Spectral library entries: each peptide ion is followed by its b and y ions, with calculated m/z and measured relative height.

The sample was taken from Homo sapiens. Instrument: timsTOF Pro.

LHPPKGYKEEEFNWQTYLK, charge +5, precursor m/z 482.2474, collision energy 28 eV
251.150 38 <b2>
260.197 41 <y2>
423.260 50 <y3>
461.269 28 <b8^2>
524.308 38 <y4>
590.311 82 <b10^2>
652.366 42 <y5>
679.325 53 <y10^2>
793.436 64 <b7>
838.446 27 <y6>
878.428 100 <b14^2>

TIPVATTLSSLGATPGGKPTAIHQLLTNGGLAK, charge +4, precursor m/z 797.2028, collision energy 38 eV
312.192 62 <b3>
331.234 38 <y3>
387.229 100 <y8^2>
445.277 49 <y5>
482.297 46 <b5>
559.320 35 <y6>
583.345 62 <b6>
660.367 62 <y7>
767.441 56 <y15^2>
773.452 42 <y8>
875.491 39 <b19^2>
886.536 16 <y9>
937.036 56 <y19^2>
987.560 53 <y20^2>
1014.594 43 <y10>
1108.131 52 <y23^2>
1151.647 28 <y24^2>
1151.653 18 <y11>

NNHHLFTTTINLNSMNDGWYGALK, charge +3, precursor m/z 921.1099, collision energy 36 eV
252.109 49 <b4^2>
260.197 56 <y2>
331.234 34 <y3>
366.152 29 <b3>
382.185 47 <b6^2>
388.255 79 <y4>
432.709 41 <b7^2>
483.233 59 <b8^2>
503.211 28 <b4>
533.757 37 <b9^2>
551.319 75 <y5>
577.769 56 <y10^2>
590.299 100 <b10^2>
616.295 26 <b5>
647.320 64 <b11^2>
678.306 37 <y12^2>
703.862 67 <b12^2>
734.848 35 <y13^2>
737.398 28 <y6>
760.884 16 <b13^2>
763.363 24 <b6>
791.870 39 <y14^2>
794.420 31 <y7>
804.400 45 <b14^2>
848.412 25 <y15^2>
864.411 31 <b7>
869.920 37 <b15^2>
909.446 39 <y8>
926.942 41 <b16^2>
949.459 28 <y17^2>
984.455 45 <b17^2>
1023.489 71 <y9>
1066.506 26 <b9>
1106.005 13 <b19^2>
1154.530 35 <y10>
1179.591 37 <b10>
1187.537 34 <b20^2>
1198.589 48 <y21^2>
1216.048 42 <b21^2>
1241.562 26 <y11>
1293.633 5 <b11>
1355.605 23 <y12>

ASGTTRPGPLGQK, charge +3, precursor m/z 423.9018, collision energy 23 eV
275.171 70 <y2>
477.280 100 <y9^2>
527.804 66 <y10^2>
542.330 56 <y5>
556.315 69 <y11^2>
599.351 54 <y6>
599.831 66 <y12^2>
696.404 38 <y7>
953.553 26 <y9>

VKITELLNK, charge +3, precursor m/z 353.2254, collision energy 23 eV
374.240 100 <y3>
487.324 84 <y4>
571.345 97 <b5>
616.366 12 <y5>
684.429 61 <b6>
717.414 62 <y6>